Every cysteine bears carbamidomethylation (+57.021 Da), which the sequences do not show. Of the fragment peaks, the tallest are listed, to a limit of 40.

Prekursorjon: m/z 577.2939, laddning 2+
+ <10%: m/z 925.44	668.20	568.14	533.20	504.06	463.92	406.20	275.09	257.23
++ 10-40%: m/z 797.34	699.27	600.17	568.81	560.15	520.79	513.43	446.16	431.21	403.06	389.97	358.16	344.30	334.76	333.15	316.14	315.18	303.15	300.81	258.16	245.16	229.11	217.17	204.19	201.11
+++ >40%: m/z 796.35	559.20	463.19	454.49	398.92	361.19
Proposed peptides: {"LDEPVHCRK": "99%"}
Modifications: only the fixed ones
Chemical formula: C48H80N16O15S
Theoretical neutral mass: 1152.5710 Da
Precursor error: +2.0 ppm
Share of listed intensity explained: 43%
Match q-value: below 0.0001
From protein: Putative aminopeptidase YhfE (yhfE, O07603)
Taxon: Bacillus subtilis
Observed mass: 1152.573 Da
Fragment annotation: a2 at 201.11; b2 at 229.11; y4++ at 300.81; y2 at 303.15; b3 at 358.16; y6++ at 398.92; y3-NH3 at 446.16; y3 at 463.19; y8++ at 520.79; parent-H2O++ at 568.14; y4 at 600.17; y5 at 699.27; y6 at 796.35; y6 iso1 at 797.34; y7 at 925.44

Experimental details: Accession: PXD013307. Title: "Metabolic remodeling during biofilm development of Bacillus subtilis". This one is from Bacillus subtilis subsp. subtilis NCIB 3610 = ATCC 6051 = DSM 10. Conditions of this sample: strain: NCIB 3610; material: pellicle biofilm cells; time: 32 h. Proteolysis: trypsin. The technique used to fragment the peptides was HCD. Expect fragment mass errors of up to 0.5 m/z.